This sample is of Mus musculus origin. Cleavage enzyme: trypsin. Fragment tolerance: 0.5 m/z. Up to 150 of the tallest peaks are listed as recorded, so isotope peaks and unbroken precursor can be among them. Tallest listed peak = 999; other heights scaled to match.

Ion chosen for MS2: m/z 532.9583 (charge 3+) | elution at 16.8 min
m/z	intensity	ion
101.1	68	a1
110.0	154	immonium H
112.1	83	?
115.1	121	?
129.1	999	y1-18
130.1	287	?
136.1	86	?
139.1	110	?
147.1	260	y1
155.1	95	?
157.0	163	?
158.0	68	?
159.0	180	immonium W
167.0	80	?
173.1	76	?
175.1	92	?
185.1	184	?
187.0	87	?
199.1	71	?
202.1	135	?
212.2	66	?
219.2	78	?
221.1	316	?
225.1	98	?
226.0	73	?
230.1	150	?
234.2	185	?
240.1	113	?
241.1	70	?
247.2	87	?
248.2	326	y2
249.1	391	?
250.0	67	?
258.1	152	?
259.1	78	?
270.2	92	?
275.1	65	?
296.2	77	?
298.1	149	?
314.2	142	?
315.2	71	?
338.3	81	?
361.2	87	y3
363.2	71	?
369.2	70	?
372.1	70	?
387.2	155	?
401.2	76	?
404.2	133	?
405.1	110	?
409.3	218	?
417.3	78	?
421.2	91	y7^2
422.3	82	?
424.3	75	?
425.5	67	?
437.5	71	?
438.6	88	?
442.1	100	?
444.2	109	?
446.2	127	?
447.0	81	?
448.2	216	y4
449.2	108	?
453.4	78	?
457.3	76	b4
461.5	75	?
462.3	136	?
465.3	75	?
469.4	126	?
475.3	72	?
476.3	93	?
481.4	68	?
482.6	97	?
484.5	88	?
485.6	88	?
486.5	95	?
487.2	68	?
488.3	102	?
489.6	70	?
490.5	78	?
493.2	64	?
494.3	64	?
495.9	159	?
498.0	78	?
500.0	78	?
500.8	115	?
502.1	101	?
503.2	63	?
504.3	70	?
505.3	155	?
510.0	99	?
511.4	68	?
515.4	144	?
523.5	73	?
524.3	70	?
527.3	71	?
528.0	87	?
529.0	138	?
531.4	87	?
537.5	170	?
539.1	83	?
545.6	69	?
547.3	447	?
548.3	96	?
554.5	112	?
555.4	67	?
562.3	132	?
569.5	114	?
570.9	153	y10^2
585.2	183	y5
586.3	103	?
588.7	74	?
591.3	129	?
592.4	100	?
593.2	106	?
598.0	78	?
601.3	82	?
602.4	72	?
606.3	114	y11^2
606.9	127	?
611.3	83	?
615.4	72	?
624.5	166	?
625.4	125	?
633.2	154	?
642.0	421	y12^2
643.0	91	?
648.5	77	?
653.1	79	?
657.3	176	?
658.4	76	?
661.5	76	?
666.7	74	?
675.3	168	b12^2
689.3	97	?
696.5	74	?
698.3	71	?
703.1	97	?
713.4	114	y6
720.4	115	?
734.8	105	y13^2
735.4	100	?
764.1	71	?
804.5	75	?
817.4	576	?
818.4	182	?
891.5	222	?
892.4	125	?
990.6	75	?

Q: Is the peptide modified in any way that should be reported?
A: No modification to report.

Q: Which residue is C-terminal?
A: Lysine, K.

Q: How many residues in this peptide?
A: The peptide has 14 residues.

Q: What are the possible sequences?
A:
1. KWAAGQNKQHSITK [0.99]

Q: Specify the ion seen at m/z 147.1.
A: The signal at m/z 147.1 corresponds to y1, namely the last residue (K), charge 1+.